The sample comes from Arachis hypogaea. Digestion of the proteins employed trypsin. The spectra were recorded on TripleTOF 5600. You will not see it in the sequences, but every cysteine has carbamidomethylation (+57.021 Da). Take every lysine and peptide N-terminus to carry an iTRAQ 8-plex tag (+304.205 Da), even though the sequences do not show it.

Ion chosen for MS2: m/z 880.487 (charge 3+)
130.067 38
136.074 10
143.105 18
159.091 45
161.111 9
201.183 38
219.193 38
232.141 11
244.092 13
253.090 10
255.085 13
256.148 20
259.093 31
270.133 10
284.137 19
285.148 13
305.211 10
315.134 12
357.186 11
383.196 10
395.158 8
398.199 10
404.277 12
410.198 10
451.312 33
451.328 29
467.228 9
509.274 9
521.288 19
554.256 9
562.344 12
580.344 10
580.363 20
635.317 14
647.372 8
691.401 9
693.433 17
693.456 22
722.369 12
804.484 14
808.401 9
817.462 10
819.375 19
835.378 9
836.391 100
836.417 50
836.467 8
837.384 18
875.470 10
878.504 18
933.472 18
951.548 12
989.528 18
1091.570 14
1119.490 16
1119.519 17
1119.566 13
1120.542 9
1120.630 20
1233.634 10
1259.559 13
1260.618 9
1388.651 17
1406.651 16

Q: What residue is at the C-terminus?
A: Lysine, written K.

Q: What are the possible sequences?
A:
1. TDNSNPWWTLLENAIEK (prob. 0.99)

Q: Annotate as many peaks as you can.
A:
m/z 836.417: b5
m/z 159.091: imm W
m/z 451.312: y1
m/z 693.456: y3
m/z 1120.630: y7
m/z 580.363: y2
m/z 521.288: b2
m/z 819.375: b5-NH3
m/z 933.472: b6
m/z 1119.519: b7
m/z 1388.651: b9-H2O
m/z 1406.651: b9
m/z 722.369: b4
m/z 315.134: ENA internal
m/z 562.344: y2-H2O
m/z 305.211: whole tag